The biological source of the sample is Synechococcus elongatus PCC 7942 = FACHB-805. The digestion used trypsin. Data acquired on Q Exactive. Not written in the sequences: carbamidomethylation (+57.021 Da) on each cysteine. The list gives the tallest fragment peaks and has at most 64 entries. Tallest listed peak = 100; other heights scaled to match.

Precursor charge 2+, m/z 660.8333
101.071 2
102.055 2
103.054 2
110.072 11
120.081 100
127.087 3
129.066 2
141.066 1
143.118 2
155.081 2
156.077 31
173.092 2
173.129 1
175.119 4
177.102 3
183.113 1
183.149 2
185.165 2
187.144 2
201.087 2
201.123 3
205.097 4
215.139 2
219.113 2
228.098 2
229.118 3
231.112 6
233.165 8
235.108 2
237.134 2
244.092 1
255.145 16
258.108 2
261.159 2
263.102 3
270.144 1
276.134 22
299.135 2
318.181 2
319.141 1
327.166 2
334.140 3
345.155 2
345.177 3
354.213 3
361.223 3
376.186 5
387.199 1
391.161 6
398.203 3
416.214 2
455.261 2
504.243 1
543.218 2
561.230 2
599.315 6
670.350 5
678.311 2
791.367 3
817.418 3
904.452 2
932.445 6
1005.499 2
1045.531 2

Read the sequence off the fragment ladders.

Neutral precursor mass: 1319.652 Da, from m/z 660.8333 at charge 2+.

y ions, from the C-terminus, starting at water plus a proton (19.018):
y1 156.077: +137.059 = H
y2 255.145: +99.068 = V
y3 354.213: +99.068 = V
y4 455.261: +101.048 = T
y6 599.315: +144.054 = a gap, perhaps G + S
y7 670.350: +71.035 = A
y8 817.418: +147.068 = F
y9 932.445: +115.027 = D
y10 1045.531: +113.086 = L/I
MH+ exceeds the last y ion by 275.13, corresponding to a gap, perhaps F + Q, or K + M(+15.99)

b series read N-terminus first; origin at a proton (1.007):
b ion 129.066: +128.059 = a gap, perhaps Q, or A + G
b ion 276.134: +147.068 = F
b ion 504.243: +228.109 = a gap, perhaps D + L/I, or E + V, or M + P

The steps fix [128.059]FLDFA[144.054]TVVH, where a mass stands for residues that they leave open. L = Leu or Ile.

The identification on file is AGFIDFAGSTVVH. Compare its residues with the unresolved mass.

- AG: calculated 128.059, observed 128.059
- GS: calculated 144.053, observed 144.054
Whole peptide: calculated 1319.651 Da, measured 1319.652.

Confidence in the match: confident
Peak assignments:
- 101.071: a2
- 110.072: imm(H)
- 120.081: imm(F)
- 129.066: b2
- 156.077: y1
- 173.129: internal TV-CO
- 177.102: internal GF-CO
- 183.113: internal TV-H2O
- 201.123: internal TV
- 205.097: internal GF
- 219.113: internal FA
- 229.118: internal ID
- 233.165: internal FI-CO
- 235.108: internal DF-CO
- 237.134: y2-H2O
- 255.145: y2
- 261.159: internal FI
- 263.102: internal DF
- 276.134: b3
- 318.181: internal GFI
- 334.140: internal DFA
- 345.177: internal GSTV
- 354.213: y3
- 376.186: internal FID
- 391.161: internal DFAG
- 455.261: y4
- 504.243: b5
- 599.315: y6
- 670.350: y7
- 817.418: y8
- 932.445: y9
- 1045.531: y10